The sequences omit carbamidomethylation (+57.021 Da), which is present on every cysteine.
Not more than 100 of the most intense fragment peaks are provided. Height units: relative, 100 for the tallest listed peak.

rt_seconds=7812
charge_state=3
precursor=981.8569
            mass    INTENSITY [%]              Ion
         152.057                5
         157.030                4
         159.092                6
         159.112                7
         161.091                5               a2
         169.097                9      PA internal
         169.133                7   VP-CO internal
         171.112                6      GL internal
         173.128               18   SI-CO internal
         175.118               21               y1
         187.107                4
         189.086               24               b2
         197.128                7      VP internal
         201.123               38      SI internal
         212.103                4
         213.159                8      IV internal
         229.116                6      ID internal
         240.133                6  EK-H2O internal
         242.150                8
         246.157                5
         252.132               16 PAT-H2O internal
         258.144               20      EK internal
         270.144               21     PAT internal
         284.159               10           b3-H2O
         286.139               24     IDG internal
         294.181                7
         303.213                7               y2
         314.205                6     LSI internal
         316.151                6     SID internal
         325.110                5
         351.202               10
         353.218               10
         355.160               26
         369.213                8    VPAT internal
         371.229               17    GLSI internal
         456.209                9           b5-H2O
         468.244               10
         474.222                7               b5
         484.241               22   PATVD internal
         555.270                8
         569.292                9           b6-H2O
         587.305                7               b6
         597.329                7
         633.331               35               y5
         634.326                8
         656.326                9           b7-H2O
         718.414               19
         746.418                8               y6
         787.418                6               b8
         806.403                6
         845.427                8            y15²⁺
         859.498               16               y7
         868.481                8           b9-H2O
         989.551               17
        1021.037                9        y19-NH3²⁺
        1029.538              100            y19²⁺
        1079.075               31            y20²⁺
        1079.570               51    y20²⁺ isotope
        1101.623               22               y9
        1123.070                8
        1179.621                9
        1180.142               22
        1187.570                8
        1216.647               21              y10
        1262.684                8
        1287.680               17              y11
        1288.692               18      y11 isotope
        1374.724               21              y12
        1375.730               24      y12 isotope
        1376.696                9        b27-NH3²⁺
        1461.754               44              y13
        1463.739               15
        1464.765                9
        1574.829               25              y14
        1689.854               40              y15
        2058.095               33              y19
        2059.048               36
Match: TSIDGLSIVPATVDLSSADIELISNEKR (0.99)
Molecular formula: C126H215N33O47; Theoretical neutral mass: 2942.5448 Da; Bonds covered: 17 of 27; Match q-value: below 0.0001; Species: Ruegeria pomeroyi; Precursor neutral mass: 2942.549 Da; Residues whose order the peaks leave open: T1-S2, I3-G5, S7-I8, P10-V13, I20-E21, S24-E26

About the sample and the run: Organisms in this study: Alteromonas macleodii and Ruegeria pomeroyi DSS-3. The protein sample was treated with trypsin for digestion. The instrument was Orbitrap Fusion.